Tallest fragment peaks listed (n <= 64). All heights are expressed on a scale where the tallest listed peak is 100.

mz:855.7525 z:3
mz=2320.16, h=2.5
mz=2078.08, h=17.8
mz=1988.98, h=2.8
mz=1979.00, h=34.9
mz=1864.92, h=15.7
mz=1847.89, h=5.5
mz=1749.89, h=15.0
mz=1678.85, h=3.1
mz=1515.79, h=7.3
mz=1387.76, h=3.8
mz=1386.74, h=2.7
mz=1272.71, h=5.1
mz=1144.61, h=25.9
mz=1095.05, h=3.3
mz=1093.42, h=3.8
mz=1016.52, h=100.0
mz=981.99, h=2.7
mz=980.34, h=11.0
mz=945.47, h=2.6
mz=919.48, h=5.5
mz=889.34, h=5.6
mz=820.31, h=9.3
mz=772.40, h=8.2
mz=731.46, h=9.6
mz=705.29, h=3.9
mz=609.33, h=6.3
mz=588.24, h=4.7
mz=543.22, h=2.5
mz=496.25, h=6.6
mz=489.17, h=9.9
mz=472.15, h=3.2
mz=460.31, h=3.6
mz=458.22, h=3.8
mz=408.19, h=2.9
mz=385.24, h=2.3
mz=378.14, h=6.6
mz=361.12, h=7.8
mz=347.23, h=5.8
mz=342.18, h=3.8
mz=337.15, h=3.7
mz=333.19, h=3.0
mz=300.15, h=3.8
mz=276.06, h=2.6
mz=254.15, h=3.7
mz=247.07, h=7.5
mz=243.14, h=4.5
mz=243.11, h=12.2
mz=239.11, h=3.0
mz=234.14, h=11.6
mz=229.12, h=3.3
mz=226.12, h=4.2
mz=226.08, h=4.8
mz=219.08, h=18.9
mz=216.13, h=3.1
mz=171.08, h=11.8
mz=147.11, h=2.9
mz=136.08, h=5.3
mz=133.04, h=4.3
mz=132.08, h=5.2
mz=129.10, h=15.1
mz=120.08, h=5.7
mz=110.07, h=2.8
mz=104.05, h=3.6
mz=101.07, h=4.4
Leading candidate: DMNQVLDAYENKKPFYLYTGR
Confidence: 99%
Other candidates: none in contention
Modified residues: none | Molecular formula: C116H173N29O35S | Precursor error: -0.5 ppm | Cleavages seen: 16 of 20 | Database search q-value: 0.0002 | Neutral mass: 2564.236 Da | Residues whose order the peaks leave open: D1-M2, P14-F15, T19-R21
Ions assigned:
101.07	immonium Q
104.05	immonium M
120.08	immonium F
136.08	immonium Y
219.08	a2
229.12	int LD
243.11	int NQ
243.14	int NK
247.07	b2
300.15	int LDA
333.19	y3
342.18	int NQV
361.12	b3
408.19	int PFY
472.15	b4-NH3
489.17	b4
496.25	y4
588.24	b5
609.33	y5
772.40	y6
1016.52	y8
1144.61	y9
1272.71	y10
1386.74	y11
1515.79	y12
1678.85	y13
1749.89	y14
1847.89	y15-NH3
1864.92	y15

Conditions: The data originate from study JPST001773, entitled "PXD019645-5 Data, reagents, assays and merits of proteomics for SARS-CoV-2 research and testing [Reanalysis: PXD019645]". Protease: trypsin. The data come from Orbitrap Fusion Lumos.